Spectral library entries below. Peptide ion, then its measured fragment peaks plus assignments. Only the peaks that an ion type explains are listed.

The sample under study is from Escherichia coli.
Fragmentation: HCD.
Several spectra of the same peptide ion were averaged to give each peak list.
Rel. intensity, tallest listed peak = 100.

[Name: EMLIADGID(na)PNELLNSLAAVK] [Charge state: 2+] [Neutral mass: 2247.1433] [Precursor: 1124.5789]
261.0907 [100] "b2"
374.1747 [66] "b3"
980.4372 [54] "b9"
233.0958 [41] "a2"
147.1129 [40] "y1"
1268.7246 [29] "y12"
246.1815 [25] "y2"
317.2187 [21] "y3"
356.1641 [20] "b3-H2O"
388.2558 [20] "y4"
129.1024 [20] "y1-H2O"
1115.5739 [17] "precursor-H2O²⁺"
130.0864 [16] "y1-NH3"
1761.9053 [16] "y17"
1575.8340 [13] "y15"
1405.7233 [13] "y13"
487.2591 [11] "b4"
1690.8665 [10] "y16"
1320.5750 [9] "b12"
243.0801 [8] "b2-H2O"
469.2488 [8] "b4-H2O"
962.4217 [8] "b9-H2O"
1433.6678 [7] "b13"
341.1464 [7] "internal PNE"
1546.7490 [6] "b14"
588.3738 [6] "y6"
201.1235 [6] "internal SL"
730.3447 [6] "b7"
1191.5427 [5] "b11"
459.2643 [5] "a4"
202.0822 [5] "internal NS"
272.1606 [5] "internal SLA"
501.3411 [5] "y5"
245.1321 [5] "internal ML"
300.1556 [5] "internal IAD"
558.2971 [4] "b5"
386.2055 [4] "internal NSLA"
1660.7875 [4] "b15"
$$$$
P(correct): 0.99

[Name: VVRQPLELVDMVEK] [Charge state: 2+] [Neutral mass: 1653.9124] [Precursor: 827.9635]
1149.6628 [100] "b10"
258.1451 [64] "y2-H2O"
147.1130 [63] "y1"
276.1563 [56] "y2"
129.1025 [53] "y1-H2O"
575.3352 [51] "b10²⁺"
1280.7076 [50] "b11"
506.2653 [42] "y4"
130.0866 [38] "y1-NH3"
822.4854 [33] "b7"
1379.7764 [31] "b12"
375.2249 [29] "y3"
1508.8234 [27] "b13"
621.2922 [22] "y5"
468.2910 [21] "b8²⁺"
935.5738 [21] "b8"
1034.6320 [21] "b9"
355.2451 [20] "b3"
1351.7819 [19] "a12"
226.1193 [16] "internal QP"
211.1443 [15] "internal PL"
183.1497 [15] "internal PL-CO"
360.1539 [15] "internal MVE"
201.1240 [14] "internal VE-CO"
693.4435 [13] "b6"
819.4579 [13] "precursor-NH3²⁺"
517.8248 [12] "b9²⁺"
483.3058 [12] "b4"
171.1496 [11] "a2"
229.1189 [11] "internal VE"
720.3626 [11] "y6"
640.8537 [11] "b11²⁺"
328.1876 [10] "internal LVD"
1172.6311 [10] "y10"
$$$$
P(correct): 0.99

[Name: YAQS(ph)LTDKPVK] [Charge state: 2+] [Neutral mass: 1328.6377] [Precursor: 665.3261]
136.0765 [100] "Imm-Y"
207.1141 [66] "a2"
129.1031 [61] "y1-H2O"
147.1136 [55] "y1"
101.0719 [50] "Imm-Q"
343.2356 [40] "y3"
616.3424 [40] "precursor-H3PO4²⁺"
235.1087 [33] "b2"
471.3317 [33] "y4"
130.0872 [32] "y1-NH3"
534.8089 [27] "y10-H3PO4²⁺"
869.5143 [26] "y8-H3PO4"
687.4077 [22] "y6"
997.5741 [17] "y9-H3PO4"
499.2904 [14] "y9-H3PO4²⁺"
800.4929 [12] "y7"
363.1677 [11] "b3"
669.3951 [10] "y6-H2O"
$$$$
P(correct): 0.99

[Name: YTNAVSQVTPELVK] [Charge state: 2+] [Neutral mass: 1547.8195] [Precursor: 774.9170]
1000.5669 [100] "y9"
136.0758 [71] "Imm-Y"
585.3606 [64] "y5"
450.1980 [47] "b4"
686.4082 [34] "y6"
1099.6357 [32] "y10"
379.1610 [31] "b3"
287.1350 [25] "internal TNA"
237.1233 [21] "a2"
785.4773 [21] "y7"
361.1503 [20] "b3-H2O"
186.0875 [19] "internal NA"
265.1183 [18] "b2"
340.1868 [17] "internal PEL"
147.1129 [17] "y1"
285.1558 [17] "internal NAV"
422.2031 [13] "a4"
129.1025 [13] "y1-H2O"
247.1078 [12] "b2-H2O"
227.1027 [12] "internal PE"
158.0926 [12] "internal NA-CO"
913.5360 [12] "y8"
1170.6736 [11] "y11"
439.2554 [11] "internal PELV"
1284.7148 [10] "y12"
549.2665 [10] "b5"
359.2651 [9] "y3"
246.1813 [9] "y2"
130.0865 [9] "y1-NH3"
521.2722 [8] "a5"
896.5108 [7] "y8-NH3"
416.2137 [6] "internal SQVT"
441.2346 [5] "internal TPEL"
432.1876 [5] "b4-H2O"
201.1235 [5] "internal VT"
171.1129 [5] "internal AV"
199.1077 [4] "internal TP"
532.2426 [4] "b5-NH3"
531.2562 [4] "b5-H2O"
328.1503 [4] "internal TPE"
143.1178 [4] "internal AV-CO"
983.5482 [3] "y9-NH3"
982.5567 [3] "y9-H2O"
$$$$
P(correct): 0.99

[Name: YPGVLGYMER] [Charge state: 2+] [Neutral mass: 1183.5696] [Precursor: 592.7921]
136.0756 [100] "Imm-Y"
155.0814 [83] "internal PG"
768.3697 [52] "y6"
655.2861 [52] "y5"
254.1495 [49] "internal PGV"
86.0966 [45] "Imm-L/I"
924.4592 [42] "y8"
175.1188 [42] "y1"
318.1443 [20] "b3"
233.1282 [19] "a2"
511.2600 [15] "y9²⁺"
127.0865 [14] "internal PG-CO"
389.2183 [14] "a4"
129.1022 [12] "internal GV-CO"
261.1231 [12] "b2"
104.0529 [12] "Imm-M"
867.4373 [10] "y7"
304.1605 [10] "y2"
261.0904 [9] "internal ME"
1021.5134 [8] "y9"
598.2654 [8] "y4"
287.1342 [7] "y2-NH3"
158.0923 [7] "y1-NH3"
418.1731 [7] "y3-NH3"
334.1760 [6] "internal LGY"
367.2338 [5] "internal PGVL"
435.2016 [5] "y3"
112.0869 [4] "Imm-R-NH3"
193.0966 [4] "internal GY-CO"
221.0913 [4] "internal GY"
417.2127 [3] "b4"
233.0953 [3] "internal ME-CO"
638.2604 [3] "y5-NH3"
84.0446 [3] "Imm-E-H2O"
352.1313 [2] "internal GYM"
157.0969 [2] "internal GV"
171.1126 [2] "internal LG"
751.3451 [2] "y6-NH3"
$$$$
P(correct): 0.99